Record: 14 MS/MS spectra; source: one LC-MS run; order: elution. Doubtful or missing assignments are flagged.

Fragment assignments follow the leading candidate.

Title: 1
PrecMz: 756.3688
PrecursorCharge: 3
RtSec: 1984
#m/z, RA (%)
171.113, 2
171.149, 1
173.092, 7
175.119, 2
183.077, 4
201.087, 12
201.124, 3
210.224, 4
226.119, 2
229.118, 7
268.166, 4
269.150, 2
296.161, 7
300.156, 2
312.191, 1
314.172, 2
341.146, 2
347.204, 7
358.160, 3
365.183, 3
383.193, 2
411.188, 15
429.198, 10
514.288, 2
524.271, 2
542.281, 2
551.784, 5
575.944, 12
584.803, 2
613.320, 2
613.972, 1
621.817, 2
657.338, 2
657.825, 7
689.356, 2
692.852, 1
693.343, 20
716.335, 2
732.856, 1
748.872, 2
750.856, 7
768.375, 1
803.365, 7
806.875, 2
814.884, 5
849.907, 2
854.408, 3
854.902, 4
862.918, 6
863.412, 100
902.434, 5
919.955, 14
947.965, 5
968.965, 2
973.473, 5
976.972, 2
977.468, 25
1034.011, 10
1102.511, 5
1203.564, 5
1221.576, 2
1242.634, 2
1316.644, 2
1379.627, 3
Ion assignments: a2 at 173.09 | y1 at 175.12 | b2-H2O at 183.08 | b2 at 201.09 | internal ID-CO at 201.12 | internal PQ at 226.12 | internal ID at 229.12 | b3-H2O at 296.16 | internal AID at 300.16 | b3 at 314.17 | internal PQD at 341.15 | y3 at 347.20 | b4-H2O at 411.19 | b4 at 429.20 | a5 at 514.29 | b5-H2O at 524.27 | b5 at 542.28 | y9^2 at 551.78 | y11^2 at 657.83 | y6 at 689.36 | y12^2 at 693.34 | y13^2 at 750.86 | y14^2 at 814.88 | y15-H2O^2 at 854.41 | y15-NH3^2 at 854.90 | y15^2 at 863.41 | y16^2 at 919.96 | y17^2 at 977.47 | y18^2 at 1034.01
Leading candidate: EAIDLPQDAPN[Deamidated]RQEVQDTAR (0.98)
Modifications: deamidation on N11 | Theoretical neutral mass: 2266.0826 Da | Taxon: Synechocystis sp. | Precursor neutral mass: 2266.085 Da

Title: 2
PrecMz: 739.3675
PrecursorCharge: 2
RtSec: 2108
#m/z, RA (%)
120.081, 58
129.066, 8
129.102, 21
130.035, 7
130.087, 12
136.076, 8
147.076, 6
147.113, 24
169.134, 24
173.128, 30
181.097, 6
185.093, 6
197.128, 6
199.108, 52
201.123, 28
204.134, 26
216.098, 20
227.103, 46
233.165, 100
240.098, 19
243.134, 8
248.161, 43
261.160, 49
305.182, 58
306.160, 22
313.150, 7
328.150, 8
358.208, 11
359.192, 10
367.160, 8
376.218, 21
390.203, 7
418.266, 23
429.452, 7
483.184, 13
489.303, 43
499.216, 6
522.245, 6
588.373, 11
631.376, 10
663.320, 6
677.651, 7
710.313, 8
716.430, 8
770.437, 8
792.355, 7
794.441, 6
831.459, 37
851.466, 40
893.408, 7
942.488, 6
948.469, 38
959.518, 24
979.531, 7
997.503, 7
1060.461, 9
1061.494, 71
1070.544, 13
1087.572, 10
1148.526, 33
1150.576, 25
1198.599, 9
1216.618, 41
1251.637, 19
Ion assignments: y1-H2O at 129.10 | y1-NH3 at 130.09 | Imm-Y at 136.08 | y1 at 147.11 | a2 at 199.11 | y2 at 204.13 | b2 at 227.10 | y3 at 305.18 | b3 at 328.15 | b4-H2O at 367.16 | y4 at 418.27 | b5 at 499.22 | y6 at 631.38 | y7 at 794.44 | y8 at 851.47 | y9 at 979.53 | b10 at 1060.46 | y11 at 1150.58 | y12 at 1251.64
Leading candidate: [Delta:H(2)C(2)]-EATGNQGYNVITGK (0.85)
Modifications: an acetaldehyde adduct on the N-terminus | Theoretical neutral mass: 1476.7209 Da | Taxon: Synechocystis sp. | Precursor neutral mass: 1476.720 Da

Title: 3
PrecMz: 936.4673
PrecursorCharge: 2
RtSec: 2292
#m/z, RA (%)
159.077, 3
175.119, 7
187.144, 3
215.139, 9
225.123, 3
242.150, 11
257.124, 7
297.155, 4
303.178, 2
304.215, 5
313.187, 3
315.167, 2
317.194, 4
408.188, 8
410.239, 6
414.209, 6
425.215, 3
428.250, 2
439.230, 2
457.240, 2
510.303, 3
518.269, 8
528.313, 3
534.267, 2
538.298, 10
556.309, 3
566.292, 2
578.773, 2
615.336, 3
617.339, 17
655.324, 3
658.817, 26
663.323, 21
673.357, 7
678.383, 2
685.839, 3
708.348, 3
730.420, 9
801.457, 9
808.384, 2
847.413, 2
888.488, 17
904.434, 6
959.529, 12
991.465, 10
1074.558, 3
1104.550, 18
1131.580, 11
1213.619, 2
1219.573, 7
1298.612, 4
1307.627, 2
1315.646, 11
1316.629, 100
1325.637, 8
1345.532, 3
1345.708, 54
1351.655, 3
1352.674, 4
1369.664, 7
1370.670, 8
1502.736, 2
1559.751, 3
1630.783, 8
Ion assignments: internal TG at 159.08 | y1 at 175.12 | b2-NH3 at 225.12 | b2 at 242.15 | internal QAG at 257.12 | b3 at 313.19 | internal AGSV at 315.17 | b5-H2O at 439.23 | b5 at 457.24 | a6 at 528.31 | b6-H2O at 538.30 | b6 at 556.31 | y13^2 at 658.82 | y14^2 at 708.35 | y8 at 847.41 | y9 at 904.43 | y10 at 991.47 | y11 at 1104.55 | y12 at 1219.57 | y13-H2O at 1298.61 | y13 at 1316.63 | y15 at 1502.74 | y16 at 1559.75 | y17 at 1630.78
Leading candidate: LQAGSVPN[Deamidated]LSGPTGTNMAR (0.99)
Modifications: deamidation on N8 | Theoretical neutral mass: 1870.9207 Da | Taxon: Synechocystis sp. | Precursor neutral mass: 1870.920 Da

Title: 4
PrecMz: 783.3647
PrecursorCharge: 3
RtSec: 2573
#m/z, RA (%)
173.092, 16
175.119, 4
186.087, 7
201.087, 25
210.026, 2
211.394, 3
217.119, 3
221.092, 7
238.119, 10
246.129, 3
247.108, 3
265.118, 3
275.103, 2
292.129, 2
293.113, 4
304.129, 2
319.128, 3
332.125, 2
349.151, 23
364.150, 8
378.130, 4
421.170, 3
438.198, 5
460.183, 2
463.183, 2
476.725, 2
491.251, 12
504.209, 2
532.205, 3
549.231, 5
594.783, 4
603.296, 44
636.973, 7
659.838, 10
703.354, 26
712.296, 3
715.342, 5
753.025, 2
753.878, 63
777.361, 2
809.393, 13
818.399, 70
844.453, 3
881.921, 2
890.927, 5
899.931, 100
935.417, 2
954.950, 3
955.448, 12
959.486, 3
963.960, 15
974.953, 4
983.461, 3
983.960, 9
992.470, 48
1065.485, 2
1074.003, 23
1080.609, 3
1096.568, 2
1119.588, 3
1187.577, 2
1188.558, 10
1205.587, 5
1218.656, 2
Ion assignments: a2 at 173.09 | y1 at 175.12 | internal GQ at 186.09 | b2 at 201.09 | internal YG at 221.09 | y3^2 at 246.13 | internal EY-CO at 265.12 | internal EY-H2O at 275.10 | internal QY at 292.13 | internal EY at 293.11 | internal YGQ at 349.15 | b3 at 364.15 | b4 at 421.17 | y8^2 at 476.73 | y3 at 491.25 | b5-NH3 at 532.21 | b5 at 549.23 | y11-NH3^2 at 594.78 | y11^2 at 603.30 | y12^2 at 659.84 | y13^2 at 703.35 | b6 at 712.30 | y14^2 at 753.88 | precursor-NH3^3 at 777.36 | y15-H2O^2 at 809.39 | y15^2 at 818.40 | y16-H2O^2 at 890.93 | y16^2 at 899.93 | y8-NH3 at 935.42 | y17-H2O^2 at 954.95 | y17-NH3^2 at 955.45 | y17^2 at 963.96 | y18-H2O^2 at 983.46 | y18-NH3^2 at 983.96 | y18^2 at 992.47 | y19-NH3^2 at 1065.49 | y19^2 at 1074.00 | y11-H2O at 1187.58 | y11-NH3 at 1188.56 | y11 at 1205.59
Leading candidate: AEYGQYETSIPGVFAAGDC[Carbamidomethyl]RR isolated at M+1 (0.99)
Modifications: carbamidomethylation on C19 | Theoretical neutral mass: 2346.0699 Da | Taxon: Synechocystis sp. | Precursor neutral mass: 2347.072 Da (M+1 peak)

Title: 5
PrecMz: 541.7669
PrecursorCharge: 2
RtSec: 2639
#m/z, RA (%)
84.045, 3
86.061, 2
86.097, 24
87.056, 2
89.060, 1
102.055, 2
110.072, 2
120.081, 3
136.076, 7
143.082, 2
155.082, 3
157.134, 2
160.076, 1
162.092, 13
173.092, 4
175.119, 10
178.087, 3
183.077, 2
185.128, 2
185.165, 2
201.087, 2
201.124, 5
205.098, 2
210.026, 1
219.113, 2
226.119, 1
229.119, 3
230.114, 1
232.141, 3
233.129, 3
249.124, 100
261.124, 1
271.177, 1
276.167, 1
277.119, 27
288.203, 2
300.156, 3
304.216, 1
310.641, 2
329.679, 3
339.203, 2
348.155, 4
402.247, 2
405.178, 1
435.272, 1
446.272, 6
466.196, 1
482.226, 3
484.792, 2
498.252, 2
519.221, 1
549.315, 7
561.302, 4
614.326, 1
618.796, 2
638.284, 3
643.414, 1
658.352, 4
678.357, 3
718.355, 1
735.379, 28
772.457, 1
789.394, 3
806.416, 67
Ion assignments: Imm-E-H2O at 84.05 | a1 at 86.06 | Imm-L/I at 86.10 | Imm-N at 87.06 | Imm-E at 102.06 | Imm-F at 120.08 | Imm-Y at 136.08 | y1 at 175.12 | a2 at 249.12 | y2-NH3 at 271.18 | b2 at 277.12 | y2 at 288.20 | b3 at 348.16 | b4 at 405.18 | y3 at 435.27 | y4 at 549.32 | y5 at 678.36 | y6-NH3 at 718.36 | y6 at 735.38 | y7-NH3 at 789.39 | y7 at 806.42
Leading candidate: [Delta:H(2)C(2)]-SYAGENFLR (0.60)
Precursor neutral mass: 1081.519 Da

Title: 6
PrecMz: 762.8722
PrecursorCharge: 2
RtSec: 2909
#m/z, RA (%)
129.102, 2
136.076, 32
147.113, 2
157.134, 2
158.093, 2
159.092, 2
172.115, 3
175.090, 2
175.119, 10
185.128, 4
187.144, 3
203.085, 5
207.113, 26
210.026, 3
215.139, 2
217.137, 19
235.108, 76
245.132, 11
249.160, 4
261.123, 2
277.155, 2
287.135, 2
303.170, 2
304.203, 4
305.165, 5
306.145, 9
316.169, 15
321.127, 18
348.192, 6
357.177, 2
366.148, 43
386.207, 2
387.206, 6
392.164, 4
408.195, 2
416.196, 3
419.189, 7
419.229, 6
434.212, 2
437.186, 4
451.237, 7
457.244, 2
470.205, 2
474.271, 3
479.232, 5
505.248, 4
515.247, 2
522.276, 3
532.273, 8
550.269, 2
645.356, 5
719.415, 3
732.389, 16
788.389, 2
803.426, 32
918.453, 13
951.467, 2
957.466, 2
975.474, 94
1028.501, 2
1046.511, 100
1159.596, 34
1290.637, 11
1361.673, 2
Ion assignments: Imm-Y at 136.08 | internal LA-CO at 157.13 | y1-NH3 at 158.09 | internal AM-CO at 175.09 | y1 at 175.12 | internal LA at 185.13 | internal AM at 203.09 | a2 at 207.11 | internal ML-CO at 217.14 | b2 at 235.11 | internal ML at 245.13 | y2-NH3 at 287.14 | internal AML at 316.17 | internal LAGD at 357.18 | b3 at 366.15 | internal AMLA at 387.21 | y3 at 419.19 | a4 at 451.24 | b4 at 479.23 | y4-NH3 at 515.25 | a5 at 522.28 | y4 at 532.27 | b5 at 550.27 | y5 at 645.36 | y6 at 732.39 | y7 at 803.43 | y8 at 918.45 | y9-H2O at 957.47 | y9 at 975.47 | y10-H2O at 1028.50 | y10 at 1046.51 | y11 at 1159.60 | y12 at 1290.64 | y13 at 1361.67
Leading candidate: YAMLAGDASILDER (0.99)
Modifications: none | Theoretical neutral mass: 1523.7290 Da | Taxon: Synechocystis sp. | Precursor neutral mass: 1523.730 Da | Cleavage: one end was not made by the enzyme

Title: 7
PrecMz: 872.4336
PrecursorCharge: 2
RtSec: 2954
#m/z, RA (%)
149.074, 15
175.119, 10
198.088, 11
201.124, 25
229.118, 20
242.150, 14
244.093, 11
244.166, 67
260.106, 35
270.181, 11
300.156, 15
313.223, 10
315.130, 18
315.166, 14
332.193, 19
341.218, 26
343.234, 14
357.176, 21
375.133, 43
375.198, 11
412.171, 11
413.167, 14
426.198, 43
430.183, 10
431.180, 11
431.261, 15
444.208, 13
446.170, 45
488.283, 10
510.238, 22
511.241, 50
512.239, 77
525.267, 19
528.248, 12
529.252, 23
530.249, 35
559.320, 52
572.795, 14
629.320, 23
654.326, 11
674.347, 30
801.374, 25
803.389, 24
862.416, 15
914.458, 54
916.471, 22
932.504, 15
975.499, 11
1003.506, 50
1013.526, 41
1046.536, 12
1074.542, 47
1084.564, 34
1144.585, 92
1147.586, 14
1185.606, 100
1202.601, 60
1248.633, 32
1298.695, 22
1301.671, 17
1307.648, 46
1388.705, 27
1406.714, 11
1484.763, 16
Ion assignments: none
Leading candidate: unknown
Precursor neutral mass: 1742.853 Da

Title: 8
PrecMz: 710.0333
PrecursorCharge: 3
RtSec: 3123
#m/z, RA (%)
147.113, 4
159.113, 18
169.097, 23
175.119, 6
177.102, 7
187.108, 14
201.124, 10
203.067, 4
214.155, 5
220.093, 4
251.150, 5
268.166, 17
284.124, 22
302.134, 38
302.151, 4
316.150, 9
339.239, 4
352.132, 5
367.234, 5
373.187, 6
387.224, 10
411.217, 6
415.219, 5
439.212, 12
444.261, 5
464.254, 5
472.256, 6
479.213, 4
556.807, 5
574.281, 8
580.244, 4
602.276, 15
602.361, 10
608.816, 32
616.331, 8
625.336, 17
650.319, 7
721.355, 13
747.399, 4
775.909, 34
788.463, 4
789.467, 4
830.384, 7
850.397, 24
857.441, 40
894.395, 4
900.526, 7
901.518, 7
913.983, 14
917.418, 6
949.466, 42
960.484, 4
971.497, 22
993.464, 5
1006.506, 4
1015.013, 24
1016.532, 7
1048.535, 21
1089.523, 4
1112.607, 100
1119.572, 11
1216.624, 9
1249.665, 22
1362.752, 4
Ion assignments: a2 at 159.11 | b2-H2O at 169.10 | y1 at 175.12 | b2 at 187.11 | internal TV at 201.12 | internal SD at 203.07 | internal IH at 251.15 | b3-H2O at 284.12 | b3 at 302.13 | internal GMI at 302.15 | internal SDL at 316.15 | internal YGM at 352.13 | a4 at 387.22 | b4 at 415.22 | internal GMIH at 439.21 | internal SDLY at 479.21 | y10^2 at 556.81 | y5 at 602.36 | y11-H2O^2 at 616.33 | y11^2 at 625.34 | y13^2 at 747.40 | y14^2 at 775.91 | y15^2 at 857.44 | y8 at 900.53 | y16^2 at 913.98 | y17^2 at 971.50 | y18-NH3^2 at 1006.51 | y18^2 at 1015.01 | y10 at 1112.61 | y11 at 1249.67 | y12 at 1362.75
Leading candidate: VSDLYGMIHPN[Deamidated]ALNNLTVR (0.75) / VSDLYGMIHPNALN[Deamidated]NLTVR (0.25)
Too few site-determining ions to place the modification firmly.
Taxon: Synechocystis sp. | Precursor neutral mass: 2127.078 Da

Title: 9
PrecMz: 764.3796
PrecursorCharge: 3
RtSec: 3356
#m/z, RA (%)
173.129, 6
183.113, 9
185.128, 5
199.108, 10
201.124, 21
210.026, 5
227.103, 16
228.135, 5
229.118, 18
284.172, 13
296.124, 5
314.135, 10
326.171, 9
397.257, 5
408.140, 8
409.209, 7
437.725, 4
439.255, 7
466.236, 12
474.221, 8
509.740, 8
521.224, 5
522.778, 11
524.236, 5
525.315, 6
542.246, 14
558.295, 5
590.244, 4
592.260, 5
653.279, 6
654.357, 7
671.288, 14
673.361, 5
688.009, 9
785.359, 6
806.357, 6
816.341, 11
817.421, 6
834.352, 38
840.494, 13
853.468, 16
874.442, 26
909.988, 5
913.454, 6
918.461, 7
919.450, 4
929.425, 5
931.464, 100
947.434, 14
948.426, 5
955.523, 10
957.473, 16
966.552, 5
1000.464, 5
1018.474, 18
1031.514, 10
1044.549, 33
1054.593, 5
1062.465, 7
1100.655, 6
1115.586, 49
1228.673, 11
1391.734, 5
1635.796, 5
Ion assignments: internal IA at 185.13 | internal PE-CO at 199.11 | a2 at 201.12 | internal PE at 227.10 | internal LGG at 228.14 | b2 at 229.12 | y2 at 284.17 | internal PES-H2O at 296.12 | internal PES at 314.14 | b3 at 326.17 | y3 at 397.26 | internal DEY at 408.14 | y7^2 at 437.73 | y8^2 at 466.24 | internal IDEY at 521.22 | y9^2 at 522.78 | b5-H2O at 524.24 | y4 at 525.32 | b5 at 542.25 | y10^2 at 558.30 | y5 at 654.36 | internal PESIDE at 671.29 | y18^3 at 688.01 | y6 at 817.42 | y7 at 874.44 | y8-H2O at 913.45 | y16^2 at 918.46 | y8 at 931.46 | y18^2 at 1031.51 | y9 at 1044.55 | b9 at 1062.47 | y10 at 1115.59 | y11 at 1228.67 | y12 at 1391.73 | y14 at 1635.80
Leading candidate: IDPESIDEYIALGGYEQLHK isolated at M+1 (0.99)
Modifications: none | Theoretical neutral mass: 2289.1165 Da | Taxon: Synechocystis sp. | Precursor neutral mass: 2290.117 Da (M+1 peak)

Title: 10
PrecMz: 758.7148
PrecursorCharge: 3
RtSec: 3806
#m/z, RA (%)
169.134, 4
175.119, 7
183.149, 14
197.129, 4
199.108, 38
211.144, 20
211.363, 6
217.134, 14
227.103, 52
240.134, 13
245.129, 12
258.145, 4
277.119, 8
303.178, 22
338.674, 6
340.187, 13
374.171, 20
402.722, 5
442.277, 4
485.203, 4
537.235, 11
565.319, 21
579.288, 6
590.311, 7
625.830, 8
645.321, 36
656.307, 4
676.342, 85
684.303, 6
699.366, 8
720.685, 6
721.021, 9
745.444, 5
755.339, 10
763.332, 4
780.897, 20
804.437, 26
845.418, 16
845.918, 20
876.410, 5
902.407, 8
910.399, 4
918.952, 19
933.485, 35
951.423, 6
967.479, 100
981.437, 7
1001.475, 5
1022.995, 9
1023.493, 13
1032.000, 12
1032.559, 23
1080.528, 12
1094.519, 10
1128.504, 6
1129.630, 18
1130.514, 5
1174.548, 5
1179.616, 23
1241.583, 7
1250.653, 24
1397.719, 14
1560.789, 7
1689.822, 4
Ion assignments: y1 at 175.12 | a2 at 183.15 | internal PE-CO at 199.11 | b2 at 211.14 | internal PF-CO at 217.13 | internal PE at 227.10 | internal EK-H2O at 240.13 | internal PF at 245.13 | internal EK at 258.15 | internal FE at 277.12 | y2 at 303.18 | y5^2 at 338.67 | b3 at 340.19 | internal EPF at 374.17 | y6^2 at 402.72 | internal PFEY at 537.24 | y4 at 579.29 | y9^2 at 590.31 | y10^2 at 625.83 | y15^3 at 645.32 | y5 at 676.34 | internal PFEYF at 684.30 | y11^2 at 699.37 | y17^3 at 720.69 | y17^3 M+1 at 721.02 | internal PFEYFA at 755.34 | internal PEPFEY at 763.33 | y12^2 at 780.90 | y6 at 804.44 | y13^2 at 845.42 | y13^2 M+1 at 845.92 | b7 at 876.41 | y14^2 at 918.95 | y7 at 933.49 | y15^2 at 967.48 | y16-H2O^2 at 1023.00 | y16-H2O^2 M+1 at 1023.49 | y16^2 at 1032.00 | y17^2 at 1080.53 | b9 at 1094.52 | y9 at 1179.62 | b10 at 1241.58 | y10 at 1250.65 | y11 at 1397.72 | y12 at 1560.79 | y13 at 1689.82
Leading candidate: IPEPFEYFAFVEKPFEQR isolated at M+1 (0.99)
Modifications: none | Theoretical neutral mass: 2272.1205 Da | Taxon: Synechocystis sp. | Precursor neutral mass: 2273.123 Da (M+1 peak)

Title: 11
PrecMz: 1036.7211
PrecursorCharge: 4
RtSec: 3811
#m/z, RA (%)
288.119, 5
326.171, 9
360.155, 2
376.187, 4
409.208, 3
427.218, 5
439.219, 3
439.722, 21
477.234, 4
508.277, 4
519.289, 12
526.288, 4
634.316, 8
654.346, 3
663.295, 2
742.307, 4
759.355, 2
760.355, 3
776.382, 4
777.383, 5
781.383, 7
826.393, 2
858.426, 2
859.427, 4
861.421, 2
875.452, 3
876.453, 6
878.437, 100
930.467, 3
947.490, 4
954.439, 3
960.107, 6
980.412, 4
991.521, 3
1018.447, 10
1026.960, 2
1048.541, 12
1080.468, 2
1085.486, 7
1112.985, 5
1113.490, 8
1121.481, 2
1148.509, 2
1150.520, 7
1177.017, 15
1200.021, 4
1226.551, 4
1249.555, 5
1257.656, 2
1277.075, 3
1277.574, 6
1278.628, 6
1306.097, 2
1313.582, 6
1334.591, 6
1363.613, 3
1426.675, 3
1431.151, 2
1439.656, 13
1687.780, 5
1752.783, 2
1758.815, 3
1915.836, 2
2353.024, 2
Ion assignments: internal TEG at 288.12 | internal PFD at 360.16 | b3 at 376.19 | internal IDTP at 427.22 | y8^2 at 439.72 | b4 at 477.23 | y5 at 519.29 | y6 at 634.32 | y7 at 781.38 | y8 at 878.44 | b8 at 930.47 | y9 at 991.52 | y10 at 1048.54 | y22^2 at 1277.08 | y22^2 M+1 at 1277.57 | y12 at 1278.63 | b14 at 1752.78 | b15 at 1915.84
Leading candidate: FIDTPGIWQHC[Carbamidomethyl]SFYYDQLDENSFTEGIPFDGSSIR isolated at M+2 (0.90)
Modifications: carbamidomethylation on C11 | Theoretical neutral mass: 4140.8476 Da | Taxon: Synechocystis sp. | Precursor neutral mass: 4142.855 Da (M+2 peak)

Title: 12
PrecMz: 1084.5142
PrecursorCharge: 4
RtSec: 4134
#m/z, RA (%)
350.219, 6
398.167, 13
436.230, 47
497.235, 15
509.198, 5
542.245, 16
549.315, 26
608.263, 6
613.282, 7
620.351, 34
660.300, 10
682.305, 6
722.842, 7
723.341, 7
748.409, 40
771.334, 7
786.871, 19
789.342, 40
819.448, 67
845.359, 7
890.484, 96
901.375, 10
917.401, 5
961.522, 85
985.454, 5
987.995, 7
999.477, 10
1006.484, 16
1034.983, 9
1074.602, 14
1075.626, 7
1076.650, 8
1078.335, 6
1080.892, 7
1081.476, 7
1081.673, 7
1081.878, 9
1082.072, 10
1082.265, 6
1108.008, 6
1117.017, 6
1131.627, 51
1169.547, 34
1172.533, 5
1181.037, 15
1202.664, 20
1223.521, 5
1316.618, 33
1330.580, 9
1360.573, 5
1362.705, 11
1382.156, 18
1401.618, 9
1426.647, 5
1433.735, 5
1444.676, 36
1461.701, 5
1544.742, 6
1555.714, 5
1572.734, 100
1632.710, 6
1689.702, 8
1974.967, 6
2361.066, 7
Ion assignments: b3 at 350.22 | internal QPN[Deamidated]G at 398.17 | y4 at 436.23 | internal PN[Deamidated]GQV at 497.24 | internal PTVDE at 542.25 | y5 at 549.32 | internal PLSEDA at 613.28 | y6 at 620.35 | internal PN[Deamidated]GQVY at 660.30 | b12^2 at 722.84 | b12^2 M+1 at 723.34 | y7 at 748.41 | b13^2 at 786.87 | y8 at 819.45 | y9 at 890.48 | y10 at 961.52 | b17^2 at 985.45 | y20^2 at 988.00 | b9 at 1006.48 | b18^2 at 1034.98 | y11 at 1074.60 | b19-NH3^2 at 1108.01 | y12 at 1131.63 | b10 at 1169.55 | b20-NH3^2 at 1172.53 | b20^2 at 1181.04 | y13 at 1202.66 | b11 at 1316.62 | y14 at 1362.71 | y27^2 at 1382.16 | y15 at 1433.74 | b12 at 1444.68 | a13 at 1544.74 | b13-NH3 at 1555.71 | b13 at 1572.73 | y20 at 1974.97 | b20 at 2361.07
Leading candidate: IVHPTVDEDYFQQPN[Deamidated]GQVYEPLSEDAC[Carbamidomethyl]AGLAAAQALFGGR (0.90)
Modifications: deamidation on N15 and carbamidomethylation on C27 | Theoretical neutral mass: 4334.0226 Da | Taxon: Synechocystis sp. | Precursor neutral mass: 4334.028 Da

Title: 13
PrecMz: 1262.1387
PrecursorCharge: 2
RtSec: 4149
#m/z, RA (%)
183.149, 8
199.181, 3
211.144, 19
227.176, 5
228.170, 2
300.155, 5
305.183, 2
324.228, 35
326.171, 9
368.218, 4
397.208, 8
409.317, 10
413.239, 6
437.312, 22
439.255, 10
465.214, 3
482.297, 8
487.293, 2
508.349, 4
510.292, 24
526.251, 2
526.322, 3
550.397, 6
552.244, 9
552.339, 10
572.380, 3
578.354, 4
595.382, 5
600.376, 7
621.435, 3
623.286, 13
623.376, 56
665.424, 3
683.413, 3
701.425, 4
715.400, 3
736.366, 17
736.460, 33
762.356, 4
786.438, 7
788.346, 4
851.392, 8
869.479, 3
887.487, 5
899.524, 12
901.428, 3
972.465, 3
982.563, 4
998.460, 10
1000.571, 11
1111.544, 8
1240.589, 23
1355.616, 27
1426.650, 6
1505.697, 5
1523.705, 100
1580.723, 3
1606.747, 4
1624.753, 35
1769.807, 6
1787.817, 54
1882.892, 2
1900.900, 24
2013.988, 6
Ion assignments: internal PL-CO at 183.15 | internal LL-CO at 199.18 | internal PL at 211.14 | internal LL at 227.18 | b3 at 300.16 | y3 at 305.18 | internal PLL at 324.23 | internal DPL at 326.17 | b4 at 397.21 | internal PLLI at 437.31 | internal DPLL at 439.26 | y4 at 465.21 | a5 at 482.30 | b5 at 510.29 | internal PAN[Deamidated]EI at 526.25 | y5 at 552.24 | a6 at 595.38 | internal PLLIY at 600.38 | y6 at 623.29 | b6 at 623.38 | internal PLLIYT at 701.43 | y7 at 736.37 | b7 at 736.46 | y14^2 at 762.36 | y8 at 851.39 | b8 at 899.52 | b9-H2O at 982.56 | y9 at 998.46 | b9 at 1000.57 | y10 at 1111.54 | y11 at 1240.59 | y12 at 1355.62 | y13 at 1426.65 | y14-H2O at 1505.70 | y14 at 1523.71 | y15-H2O at 1606.75 | y15 at 1624.75 | y16-H2O at 1769.81 | y16 at 1787.82 | y17-H2O at 1882.89 | y17 at 1900.90 | y18 at 2013.99
Leading candidate: LADPLLIYTPAN[Deamidated]EIFDIASC[Carbamidomethyl]SAK (0.99)
Modifications: deamidation on N12 and carbamidomethylation on C20 | Theoretical neutral mass: 2522.2614 Da | Taxon: Synechocystis sp. | Precursor neutral mass: 2522.263 Da

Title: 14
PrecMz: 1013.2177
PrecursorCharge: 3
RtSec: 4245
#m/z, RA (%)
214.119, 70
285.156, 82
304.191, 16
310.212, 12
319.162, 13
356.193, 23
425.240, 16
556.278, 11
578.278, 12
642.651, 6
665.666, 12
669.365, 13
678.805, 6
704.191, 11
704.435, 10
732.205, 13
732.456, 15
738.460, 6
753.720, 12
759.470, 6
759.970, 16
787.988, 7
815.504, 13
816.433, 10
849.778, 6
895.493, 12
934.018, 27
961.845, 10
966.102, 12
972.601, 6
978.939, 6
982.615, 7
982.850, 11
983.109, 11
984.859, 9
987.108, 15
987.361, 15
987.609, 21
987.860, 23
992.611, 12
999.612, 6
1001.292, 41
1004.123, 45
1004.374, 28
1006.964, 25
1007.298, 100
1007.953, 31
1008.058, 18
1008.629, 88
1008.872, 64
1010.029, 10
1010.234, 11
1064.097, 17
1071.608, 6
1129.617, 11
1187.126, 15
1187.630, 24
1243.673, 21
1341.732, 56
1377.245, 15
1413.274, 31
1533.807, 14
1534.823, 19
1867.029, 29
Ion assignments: b2 at 214.12 | b3 at 285.16 | internal PVL at 310.21 | y3 at 319.16 | b4 at 356.19 | internal PVLD at 425.24 | internal PVLDM at 556.28 | y6 at 578.28 | internal PVLDML at 669.37 | y19^2 at 934.02 | y21^2 at 1064.10 | y11 at 1071.61 | y22^2 at 1129.62 | y23^2 at 1187.13 | y23^2 M+1 at 1187.63 | y24^2 at 1243.67 | y26^2 at 1341.73 | y27^2 at 1377.25 | y19 at 1867.03
Leading candidate: NVAAPVLDMLFPSGTPSRIPILAVTGTN[Deamidated]GK (0.85)
Modifications: deamidation on N28 | Theoretical neutral mass: 3036.6318 Da | Taxon: Synechocystis sp. | Precursor neutral mass: 3036.631 Da

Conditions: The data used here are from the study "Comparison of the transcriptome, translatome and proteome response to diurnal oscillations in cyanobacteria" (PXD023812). organism=Synechocystis sp. PCC 6803 substr. GT-I. Sample conditions: strain: PCC 6803 substrain GT-I; material: cells; medium: BG-11; setting: turbidostat photobioreactor, artificial day-night light regime, 7% CO2. The protease used was trypsin. Which instrument and fragmentation? Q Exactive HF and HCD.